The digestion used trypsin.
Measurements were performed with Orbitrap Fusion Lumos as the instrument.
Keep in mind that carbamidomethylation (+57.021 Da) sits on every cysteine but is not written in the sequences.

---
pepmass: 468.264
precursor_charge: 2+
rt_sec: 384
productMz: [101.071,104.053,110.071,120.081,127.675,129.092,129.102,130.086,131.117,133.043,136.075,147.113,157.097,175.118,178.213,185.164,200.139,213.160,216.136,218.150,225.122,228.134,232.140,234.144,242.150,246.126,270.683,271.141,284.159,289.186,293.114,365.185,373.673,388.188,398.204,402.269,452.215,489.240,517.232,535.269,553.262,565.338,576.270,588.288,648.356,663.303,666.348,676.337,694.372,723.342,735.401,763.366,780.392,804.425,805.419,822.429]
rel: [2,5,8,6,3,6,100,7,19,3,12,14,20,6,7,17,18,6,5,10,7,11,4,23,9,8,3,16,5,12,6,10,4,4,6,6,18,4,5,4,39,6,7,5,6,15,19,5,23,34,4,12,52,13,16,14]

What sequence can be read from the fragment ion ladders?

Precursor record: m/z 468.264 | charge 2+ | neutral mass 934.513 Da.

y ions, from the C-terminus, starting at water plus a proton (19.018):
y1 147.113: +128.095 = K
y2 218.150: +71.037 = A
y3 289.186: +71.036 = A
y4 402.269: +113.083 = L/I
y5 565.338: +163.069 = Y
y6 694.372: +129.034 = E
y7 822.429: +128.057 = Q
From the last y ion up to MH+: 113.09 = L/I

Peptide: LQEYLAAK | calculated mass: 934.512 Da. The masses do not tell L from I, so that choice is not read from the ladders.

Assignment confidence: 99%
What each peak is: 101.071 [imm Q], 129.102 [y1-H2O], 130.086 [y1-NH3], 136.075 [imm Y], 147.113 [y1], 200.139 [y2-H2O], 218.150 [y2], 225.122 [b2-NH3], 242.150 [b2], 289.186 [y3], 402.269 [y4], 517.232 [b4-NH3], 565.338 [y5], 694.372 [y6], 804.425 [y7-H2O], 805.419 [y7-NH3], 822.429 [y7]